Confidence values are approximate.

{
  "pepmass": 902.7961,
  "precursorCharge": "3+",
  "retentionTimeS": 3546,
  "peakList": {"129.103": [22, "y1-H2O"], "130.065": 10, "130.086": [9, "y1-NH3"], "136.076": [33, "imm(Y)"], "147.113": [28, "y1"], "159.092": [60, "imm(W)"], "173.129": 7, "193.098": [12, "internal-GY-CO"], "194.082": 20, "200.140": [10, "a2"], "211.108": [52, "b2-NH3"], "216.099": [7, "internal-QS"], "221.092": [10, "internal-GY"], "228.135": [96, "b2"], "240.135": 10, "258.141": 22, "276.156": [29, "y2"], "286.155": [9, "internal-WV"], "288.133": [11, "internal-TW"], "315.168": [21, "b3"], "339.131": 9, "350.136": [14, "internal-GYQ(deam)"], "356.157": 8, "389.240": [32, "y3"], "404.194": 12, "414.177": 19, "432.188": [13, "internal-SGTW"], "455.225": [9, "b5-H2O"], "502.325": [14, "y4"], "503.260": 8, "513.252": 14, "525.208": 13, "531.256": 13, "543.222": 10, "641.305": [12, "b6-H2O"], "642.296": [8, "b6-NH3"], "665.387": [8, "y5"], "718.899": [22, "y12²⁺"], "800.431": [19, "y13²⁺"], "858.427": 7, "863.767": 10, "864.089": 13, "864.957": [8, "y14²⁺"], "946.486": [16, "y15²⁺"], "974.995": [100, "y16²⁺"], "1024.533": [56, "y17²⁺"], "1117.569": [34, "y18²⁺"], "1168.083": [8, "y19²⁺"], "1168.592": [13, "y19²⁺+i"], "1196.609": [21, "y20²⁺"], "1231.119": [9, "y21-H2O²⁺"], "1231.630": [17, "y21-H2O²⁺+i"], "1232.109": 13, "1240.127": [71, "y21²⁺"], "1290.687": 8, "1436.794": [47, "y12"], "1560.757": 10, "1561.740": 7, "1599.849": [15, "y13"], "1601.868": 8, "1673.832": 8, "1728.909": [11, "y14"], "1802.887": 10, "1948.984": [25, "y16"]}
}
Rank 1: VQSGTWVGYQ(deam)YPGYRGLQYLLEK
Confidence in the match: very high, 99%
Calculated monoisotopic mass: 2705.3490 Da | Error: +6.5 ppm | Intensity explained: 79% | From protein: Beta-crystallin B2 (CRYBB2, P43320)

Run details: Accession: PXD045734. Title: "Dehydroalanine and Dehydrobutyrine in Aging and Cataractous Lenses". The sample under study is from Homo sapiens. The sample: material: lens fiber cells; extract: urea-insoluble fraction; lens region: inner nucleus. Cleaved with trypsin. Fragment spectra were generated by HCD and measured on Q Exactive.